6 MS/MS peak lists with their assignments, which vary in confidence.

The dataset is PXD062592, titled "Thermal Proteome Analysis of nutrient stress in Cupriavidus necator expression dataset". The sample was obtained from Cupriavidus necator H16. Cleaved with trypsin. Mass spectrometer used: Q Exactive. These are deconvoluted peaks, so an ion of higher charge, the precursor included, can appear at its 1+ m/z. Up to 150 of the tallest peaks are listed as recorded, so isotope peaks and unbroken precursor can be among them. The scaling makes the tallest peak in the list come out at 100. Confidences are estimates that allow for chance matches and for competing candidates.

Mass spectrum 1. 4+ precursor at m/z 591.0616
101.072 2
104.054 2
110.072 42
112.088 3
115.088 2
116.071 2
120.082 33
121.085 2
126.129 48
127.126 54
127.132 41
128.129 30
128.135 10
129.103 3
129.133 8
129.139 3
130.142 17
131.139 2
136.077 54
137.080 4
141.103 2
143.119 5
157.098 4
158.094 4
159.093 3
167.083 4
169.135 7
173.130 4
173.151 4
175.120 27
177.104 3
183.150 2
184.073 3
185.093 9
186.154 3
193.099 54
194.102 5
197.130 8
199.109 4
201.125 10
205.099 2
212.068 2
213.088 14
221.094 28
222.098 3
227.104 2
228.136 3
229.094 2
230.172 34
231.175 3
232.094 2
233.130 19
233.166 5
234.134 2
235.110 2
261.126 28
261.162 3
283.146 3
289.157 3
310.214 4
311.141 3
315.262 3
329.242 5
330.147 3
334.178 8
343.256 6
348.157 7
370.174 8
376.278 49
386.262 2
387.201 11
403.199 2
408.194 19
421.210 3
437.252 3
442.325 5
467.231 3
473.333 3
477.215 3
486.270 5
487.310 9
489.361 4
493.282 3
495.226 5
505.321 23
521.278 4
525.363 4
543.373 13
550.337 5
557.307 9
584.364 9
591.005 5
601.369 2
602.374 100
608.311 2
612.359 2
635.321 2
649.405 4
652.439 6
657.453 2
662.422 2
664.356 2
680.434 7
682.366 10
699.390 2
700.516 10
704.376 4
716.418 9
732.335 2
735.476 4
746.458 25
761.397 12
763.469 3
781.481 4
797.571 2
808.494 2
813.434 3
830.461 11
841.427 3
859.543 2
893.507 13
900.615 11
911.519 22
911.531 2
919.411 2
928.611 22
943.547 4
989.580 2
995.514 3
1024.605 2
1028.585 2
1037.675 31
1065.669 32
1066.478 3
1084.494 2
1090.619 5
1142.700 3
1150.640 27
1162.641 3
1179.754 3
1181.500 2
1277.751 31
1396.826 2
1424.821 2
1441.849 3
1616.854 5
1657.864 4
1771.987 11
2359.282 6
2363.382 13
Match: (+229.16)-IK(+229.16)PMHP(+15.99)DFC(+57.02)GFAVPDR
ID confidence: 0.55
Could also be: (+229.16)-IK(+229.16)PM(+15.99)HPDFC(+57.02)GFAVPDR, 0.35; (+229.16)-IK(+229.16)PMH(+15.99)PDFC(+57.02)GFAVPDR, 0.05
The doubt is over which residue is modified.
Matched peaks under the best match:
reporter ion 127.126
reporter ion 126.129
immonium H 110.072
reporter ion 127.132
whole tag 230.172
immonium F 120.082
b5 1065.669
a5 1037.675
reporter ion 128.129
y1 175.120
b4 928.611
reporter ion 130.142
y7 761.397
a4 900.615
y3 387.201
reporter ion 128.135
b2 700.516
y5 557.307
reporter ion 129.133
y3-NH3 370.174
b1 343.256
y4 486.270
b10 1657.864
y1-NH3 158.094
y6 704.376
a1 315.262
reporter ion 129.139
whole tag iso1 231.175
immonium R-NH3 112.088
reporter ion 131.139
immonium F iso1 121.085
b3 797.571
immonium M 104.054

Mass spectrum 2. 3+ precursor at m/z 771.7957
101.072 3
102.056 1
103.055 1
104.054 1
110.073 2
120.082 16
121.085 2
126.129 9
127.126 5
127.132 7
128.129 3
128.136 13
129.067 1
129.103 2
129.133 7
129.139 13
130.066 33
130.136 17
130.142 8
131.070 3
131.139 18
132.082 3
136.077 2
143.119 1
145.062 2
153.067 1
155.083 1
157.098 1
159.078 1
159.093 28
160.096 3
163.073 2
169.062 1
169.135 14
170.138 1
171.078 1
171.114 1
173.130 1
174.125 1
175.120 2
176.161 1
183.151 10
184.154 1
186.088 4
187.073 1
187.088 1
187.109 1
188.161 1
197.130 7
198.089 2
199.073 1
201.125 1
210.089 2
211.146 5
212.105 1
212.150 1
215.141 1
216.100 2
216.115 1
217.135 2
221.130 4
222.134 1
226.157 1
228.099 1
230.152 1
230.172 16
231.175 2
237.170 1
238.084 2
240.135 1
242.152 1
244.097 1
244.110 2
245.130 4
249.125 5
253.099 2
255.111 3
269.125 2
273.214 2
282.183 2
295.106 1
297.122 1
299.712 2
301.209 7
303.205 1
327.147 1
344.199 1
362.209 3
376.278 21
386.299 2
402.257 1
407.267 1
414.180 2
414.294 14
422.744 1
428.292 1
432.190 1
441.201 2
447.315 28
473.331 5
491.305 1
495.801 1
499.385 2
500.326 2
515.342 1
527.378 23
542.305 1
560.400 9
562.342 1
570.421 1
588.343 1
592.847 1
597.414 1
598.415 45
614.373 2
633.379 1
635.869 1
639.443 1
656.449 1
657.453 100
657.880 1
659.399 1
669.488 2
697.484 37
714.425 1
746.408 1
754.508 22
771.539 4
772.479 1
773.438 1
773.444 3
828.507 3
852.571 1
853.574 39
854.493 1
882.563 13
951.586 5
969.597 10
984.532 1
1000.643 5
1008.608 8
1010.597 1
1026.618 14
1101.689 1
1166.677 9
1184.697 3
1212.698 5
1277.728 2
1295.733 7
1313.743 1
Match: (+229.16)-ALIAVGQSGWTFPVPLAK(+229.16)
ID confidence: 0.99
Could also be: -
Matched peaks:
y4 657.453
b4 598.415
y6 853.574
b5 697.484
immonium W 159.093
y2 447.315
b3 527.378
b6 754.508
y1 376.278
reporter ion 131.139
reporter ion 130.136
immonium F 120.082
whole tag 230.172
b2 414.294
internal PV-CO 169.135
b9 1026.618
reporter ion 128.136
reporter ion 129.139
b7 882.563
internal PL-CO 183.151
b8 969.597
reporter ion 126.129
y3 560.400
reporter ion 130.142
b9-H2O 1008.608
internal PV 197.130
b1 301.209
reporter ion 127.132
reporter ion 129.133
b11-H2O 1295.733
b8-H2O 951.586
internal PL 211.146
reporter ion 127.126
internal TF 249.125
b10 1212.698
y7 1000.643
internal GQ 186.088
internal TF-CO 221.130
internal FP 245.130
a10 1184.697
immonium Q 101.072
reporter ion 128.129
immonium W iso1 160.096
internal FP-CO 217.135
a5 669.488
internal SG 145.062
internal PLA 282.183
internal VG-CO 129.103
a1 273.214
internal GW 244.110
internal QS-H2O 198.089
a3 499.385
whole tag iso1 231.175
immonium F iso1 121.085
internal QS 216.100
a2 386.299
b11 1313.743
internal GW-CO 216.115
y8 1101.689
a4 570.421
internal FPV 344.199
internal AV 171.114
internal PL iso1 212.150
internal PL-CO iso1 184.154
internal AV-CO 143.119
internal VG 157.098
internal PVPL 407.267
internal TF-CO iso1 222.134
y4-H2O 639.443
internal SGWT 432.190
internal PV-CO iso1 170.138

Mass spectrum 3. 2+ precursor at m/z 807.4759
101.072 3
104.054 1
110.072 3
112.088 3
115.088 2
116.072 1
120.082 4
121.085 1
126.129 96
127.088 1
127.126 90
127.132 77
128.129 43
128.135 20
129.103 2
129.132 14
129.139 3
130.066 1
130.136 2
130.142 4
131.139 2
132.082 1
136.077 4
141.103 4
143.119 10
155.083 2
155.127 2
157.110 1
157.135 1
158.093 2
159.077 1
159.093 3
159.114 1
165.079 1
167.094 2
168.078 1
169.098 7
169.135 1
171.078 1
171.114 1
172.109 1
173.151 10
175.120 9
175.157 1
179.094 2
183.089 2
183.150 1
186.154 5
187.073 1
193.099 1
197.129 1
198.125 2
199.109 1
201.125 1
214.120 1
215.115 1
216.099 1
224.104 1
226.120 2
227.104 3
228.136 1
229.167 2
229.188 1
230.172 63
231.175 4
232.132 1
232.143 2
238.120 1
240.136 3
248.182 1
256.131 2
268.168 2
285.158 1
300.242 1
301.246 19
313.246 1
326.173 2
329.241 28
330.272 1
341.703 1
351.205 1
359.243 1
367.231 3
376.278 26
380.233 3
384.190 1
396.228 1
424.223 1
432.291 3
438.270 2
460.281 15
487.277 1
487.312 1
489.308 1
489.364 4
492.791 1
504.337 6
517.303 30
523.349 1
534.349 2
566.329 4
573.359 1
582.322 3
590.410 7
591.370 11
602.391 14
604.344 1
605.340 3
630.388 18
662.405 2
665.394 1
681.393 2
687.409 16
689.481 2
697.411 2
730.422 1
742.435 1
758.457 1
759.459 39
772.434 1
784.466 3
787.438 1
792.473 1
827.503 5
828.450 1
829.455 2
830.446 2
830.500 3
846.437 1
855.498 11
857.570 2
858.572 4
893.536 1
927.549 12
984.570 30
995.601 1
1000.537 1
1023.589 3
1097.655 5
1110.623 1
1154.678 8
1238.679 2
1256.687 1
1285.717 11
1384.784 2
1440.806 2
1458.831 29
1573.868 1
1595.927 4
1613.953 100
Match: (+229.16)-VMGIGPAPASQK(+229.16)
ID confidence: 0.99
Could also be: -
Matched peaks:
precursor 1613.953
reporter ion 126.129
reporter ion 127.126
reporter ion 127.132
whole tag 230.172
reporter ion 128.129
y5 759.459
b3 517.303
y8 984.570
b1 329.241
y1 376.278
reporter ion 128.135
a1 301.246
b4 630.388
b5 687.409
b2 460.281
a4 602.391
reporter ion 129.132
y7 927.549
b7 855.498
y11 1285.717
y3 591.370
internal GI-CO 143.119
y10 1154.678
internal PA 169.098
y2 504.337
a7 827.503
y9 1097.655
reporter ion 130.142
internal PA-CO 141.103
whole tag iso1 231.175
internal APA 240.136
reporter ion 129.139
b6 784.466
b9 1023.589
y6 830.500
immonium Q 101.072
reporter ion 131.139
y4 662.405
b11 1238.679
internal GP 155.083
internal IGP 268.168
internal PAS 256.131
internal GPA 226.120
reporter ion 130.136
internal GP-CO 127.088
immonium M 104.054
y2-NH3 487.312
internal GIG 228.136
internal GI 171.114
a3 489.308
a9 995.601
internal AS 159.077
internal PAS-H2O 238.120
b10 1110.623
internal PASQ 384.190
internal SQ 216.099
y8^2 492.791
internal PAPAS 424.223
y5-NH3 742.435
y3-H2O 573.359

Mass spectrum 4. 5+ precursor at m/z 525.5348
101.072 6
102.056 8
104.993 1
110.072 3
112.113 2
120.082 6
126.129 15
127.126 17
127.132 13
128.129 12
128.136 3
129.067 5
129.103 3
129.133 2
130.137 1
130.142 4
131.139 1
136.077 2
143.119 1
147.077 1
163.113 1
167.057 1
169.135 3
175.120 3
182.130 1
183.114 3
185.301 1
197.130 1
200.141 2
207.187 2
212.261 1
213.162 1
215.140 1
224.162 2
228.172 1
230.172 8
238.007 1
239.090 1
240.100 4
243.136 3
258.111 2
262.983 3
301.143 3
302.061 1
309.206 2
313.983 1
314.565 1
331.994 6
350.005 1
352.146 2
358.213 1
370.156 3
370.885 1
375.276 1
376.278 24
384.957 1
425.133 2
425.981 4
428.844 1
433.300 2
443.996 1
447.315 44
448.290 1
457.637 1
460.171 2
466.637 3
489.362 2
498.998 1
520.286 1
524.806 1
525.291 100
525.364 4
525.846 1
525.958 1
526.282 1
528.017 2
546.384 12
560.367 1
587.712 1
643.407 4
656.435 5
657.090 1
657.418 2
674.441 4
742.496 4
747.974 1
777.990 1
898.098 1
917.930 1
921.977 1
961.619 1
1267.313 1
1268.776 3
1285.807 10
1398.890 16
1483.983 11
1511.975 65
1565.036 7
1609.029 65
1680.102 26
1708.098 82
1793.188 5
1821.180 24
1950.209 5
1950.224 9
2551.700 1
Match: (+229.16)-K(+229.16)ISNIRDLLPVLEQVAK(+229.16)
ID confidence: 0.99
Could also be: -
Matched peaks:
b11 1708.098
b9 1511.975
b10 1609.029
y2 447.315
a11 1680.102
y1 376.278
b12 1821.180
reporter ion 127.126
b8 1398.890
reporter ion 126.129
reporter ion 127.132
y3 546.384
reporter ion 128.129
a9 1483.983
b7 1285.807
whole tag 230.172
immonium E 102.056
immonium Q 101.072
a12 1793.188
y4-H2O 656.435
b13 1950.209
internal EQ-H2O 240.100
y4 674.441
b7^2 643.407
reporter ion 130.142
internal LE 243.136
b7-NH3 1268.776
reporter ion 128.136
internal PV-CO 169.135
y4-NH3 657.418
reporter ion 129.133
y2^2 224.162
internal EQ 258.111
b9-NH3^2 747.974
internal PV 197.130
reporter ion 131.139
internal LE-CO 215.140
internal VL 213.162
reporter ion 130.137

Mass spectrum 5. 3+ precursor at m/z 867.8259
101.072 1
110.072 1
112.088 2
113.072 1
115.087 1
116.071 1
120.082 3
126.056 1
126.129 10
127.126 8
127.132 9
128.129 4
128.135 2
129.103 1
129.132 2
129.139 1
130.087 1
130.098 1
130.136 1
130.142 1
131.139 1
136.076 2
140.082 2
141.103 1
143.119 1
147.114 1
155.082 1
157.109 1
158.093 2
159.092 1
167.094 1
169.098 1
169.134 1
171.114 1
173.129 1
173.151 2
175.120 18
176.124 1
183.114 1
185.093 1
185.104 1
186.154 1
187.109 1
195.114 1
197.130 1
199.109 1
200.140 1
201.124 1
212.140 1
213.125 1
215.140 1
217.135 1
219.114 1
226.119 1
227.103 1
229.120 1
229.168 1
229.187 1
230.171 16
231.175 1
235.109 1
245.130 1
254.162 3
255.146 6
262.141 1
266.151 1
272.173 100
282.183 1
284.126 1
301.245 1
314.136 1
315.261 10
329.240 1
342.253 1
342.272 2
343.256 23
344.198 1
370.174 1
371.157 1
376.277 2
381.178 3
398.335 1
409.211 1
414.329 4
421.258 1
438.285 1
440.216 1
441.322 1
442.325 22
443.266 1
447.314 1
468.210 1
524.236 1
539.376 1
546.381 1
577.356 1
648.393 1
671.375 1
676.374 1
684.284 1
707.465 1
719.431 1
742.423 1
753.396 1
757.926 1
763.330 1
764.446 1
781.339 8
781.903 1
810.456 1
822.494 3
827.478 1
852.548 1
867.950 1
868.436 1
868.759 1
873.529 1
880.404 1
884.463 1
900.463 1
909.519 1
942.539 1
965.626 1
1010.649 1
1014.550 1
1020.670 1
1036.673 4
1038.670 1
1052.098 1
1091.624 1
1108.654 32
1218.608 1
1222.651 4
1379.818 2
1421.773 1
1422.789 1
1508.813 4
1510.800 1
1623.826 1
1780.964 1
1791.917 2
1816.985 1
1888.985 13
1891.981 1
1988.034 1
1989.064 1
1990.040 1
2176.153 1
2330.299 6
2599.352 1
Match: (+229.16)-IVPPADSPTDPALRPFVVIDPR
ID confidence: 0.90
Could also be: -
Matched peaks:
y2 272.173
b1 343.256
b2 442.325
y1 175.120
whole tag 230.171
reporter ion 126.129
a1 315.261
reporter ion 127.132
reporter ion 127.126
b20 2330.299
y2-NH3 255.146
reporter ion 128.129
a2 414.329
b10 1222.651
y2-H2O 254.162
internal PPAD 381.178
immonium F 120.082
b6 822.494
reporter ion 129.132
y1-NH3 158.093
immonium R-NH3 112.088
reporter ion 128.135
y12 1379.818
internal PA 169.098
reporter ion 129.139
internal PALR 438.285
internal PAD 284.126
internal PADS 371.157
reporter ion 131.139
b7 909.519
whole tag iso1 231.175
y1-H2O 157.109
reporter ion 130.136
internal PP 195.114
y1 iso1 176.124
y8 942.539
internal PA-CO 141.103
internal PPADS 468.210
internal VP-CO 169.134
internal VP 197.130
internal PPA 266.151
internal PF-CO 217.135
internal PAL 282.183
internal PF 245.130
internal PFV 344.198
internal PTD 314.136
internal PFVV 443.266
internal SP 185.093
internal ID-CO 201.124
b3 539.376
b5 707.465
internal PFVVID 671.375
y3-NH3 370.174
y7-H2O 827.478
internal PT-CO 171.114
reporter ion 130.142
internal PT 199.109
internal ID 229.120

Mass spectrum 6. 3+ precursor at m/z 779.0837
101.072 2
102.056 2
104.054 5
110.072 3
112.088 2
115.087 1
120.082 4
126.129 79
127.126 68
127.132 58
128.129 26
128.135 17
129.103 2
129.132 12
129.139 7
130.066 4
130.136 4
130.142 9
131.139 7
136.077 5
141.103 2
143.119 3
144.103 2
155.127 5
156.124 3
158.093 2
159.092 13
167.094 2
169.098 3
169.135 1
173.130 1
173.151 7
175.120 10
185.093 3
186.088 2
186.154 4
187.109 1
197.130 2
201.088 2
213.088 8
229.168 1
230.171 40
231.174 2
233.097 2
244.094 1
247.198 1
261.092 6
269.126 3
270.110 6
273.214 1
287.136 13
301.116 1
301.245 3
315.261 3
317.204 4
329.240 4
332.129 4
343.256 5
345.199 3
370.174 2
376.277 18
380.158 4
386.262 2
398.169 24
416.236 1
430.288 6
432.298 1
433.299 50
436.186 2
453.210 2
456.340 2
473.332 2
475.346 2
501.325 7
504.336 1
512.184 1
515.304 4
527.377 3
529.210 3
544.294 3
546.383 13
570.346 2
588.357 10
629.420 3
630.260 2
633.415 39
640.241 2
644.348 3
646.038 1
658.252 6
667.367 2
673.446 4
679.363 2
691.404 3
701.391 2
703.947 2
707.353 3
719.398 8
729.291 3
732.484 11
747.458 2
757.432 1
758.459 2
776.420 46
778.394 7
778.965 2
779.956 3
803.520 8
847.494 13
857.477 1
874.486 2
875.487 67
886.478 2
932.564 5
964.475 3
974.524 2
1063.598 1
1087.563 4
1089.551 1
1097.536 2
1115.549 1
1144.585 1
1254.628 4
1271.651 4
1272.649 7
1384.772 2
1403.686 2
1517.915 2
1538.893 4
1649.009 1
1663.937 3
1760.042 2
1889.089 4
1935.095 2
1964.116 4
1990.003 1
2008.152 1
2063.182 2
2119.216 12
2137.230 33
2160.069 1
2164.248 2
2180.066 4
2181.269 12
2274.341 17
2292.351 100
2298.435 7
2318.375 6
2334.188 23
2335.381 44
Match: (+229.16)-SLASMGVPDGQMEAVSLGK(+229.16)
ID confidence: 0.99
Could also be: -
Matched peaks:
reporter ion 126.129
reporter ion 127.126
b7 875.487
reporter ion 127.132
y2 433.299
b6 776.420
whole tag 230.171
y4 633.415
reporter ion 128.129
internal PDGQ 398.169
y1 376.277
reporter ion 128.135
y3 546.383
a7 847.494
reporter ion 129.132
y5 732.484
b4 588.357
reporter ion 130.142
b5 719.398
y6 803.520
b3 501.325
reporter ion 131.139
reporter ion 129.139
b11 1272.649
internal PDGQME 658.252
internal PDG 270.110
b2 430.288
immonium M 104.054
y7 932.564
reporter ion 130.136
b9 1087.563
b1 317.204
internal MEA 332.129
b11-H2O 1254.628
internal PDGQM 529.210
a5 691.404
immonium Q 101.072
whole tag iso1 231.174
b12 1403.686
immonium E 102.056
b5-H2O 701.391
b4-H2O 570.346
a3 473.332
internal DGQ 301.116
b7-H2O 857.477
y8 1063.598
b10 1144.585